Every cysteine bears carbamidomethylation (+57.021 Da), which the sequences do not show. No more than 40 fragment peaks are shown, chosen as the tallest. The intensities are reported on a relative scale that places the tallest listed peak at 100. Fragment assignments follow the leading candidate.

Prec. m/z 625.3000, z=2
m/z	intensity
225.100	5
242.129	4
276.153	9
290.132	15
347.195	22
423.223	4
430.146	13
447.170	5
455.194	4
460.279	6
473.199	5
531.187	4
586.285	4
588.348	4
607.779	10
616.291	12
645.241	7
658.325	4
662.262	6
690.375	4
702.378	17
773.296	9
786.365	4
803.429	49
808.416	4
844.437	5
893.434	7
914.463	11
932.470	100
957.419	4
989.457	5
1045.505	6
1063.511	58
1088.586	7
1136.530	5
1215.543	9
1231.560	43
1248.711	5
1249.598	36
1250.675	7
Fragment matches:
276.153 y2 +EK
347.195 y3 +A
460.279 y4 +L
702.378 y6 +NQ
803.429 y7 +T
932.470 y8 +E
1063.511 y9 +M
447.170 b3 +WME
662.262 b5 +TN
914.463 y8-H2O
1045.505 y9-H2O
645.241 b5-NH3
773.296 b6-NH3
957.419 b8-NH3
290.132 a2
616.291 p-H2O²⁺
1249.598 p
473.199 internal ETNQ
Possible sequences:
  WMETNQLAEK - very high, 99%
Molecular formula: C54H84N14O18S | Monoisotopic mass: 1248.5809 Da | Error: +3.7 ppm | Matched intensity: 70% | Bond coverage: 8 of 9 | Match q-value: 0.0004 | Neutral mass: 1248.585 Da

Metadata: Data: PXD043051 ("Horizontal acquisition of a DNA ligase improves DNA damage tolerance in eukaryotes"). Species: Adineta vaga. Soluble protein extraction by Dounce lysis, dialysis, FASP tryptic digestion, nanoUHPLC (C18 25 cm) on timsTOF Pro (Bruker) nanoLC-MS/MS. Experimental condition: material: whole animal soluble protein extract. Digested with trypsin. The mass spectrometer used for acquisition was timsTOF Pro.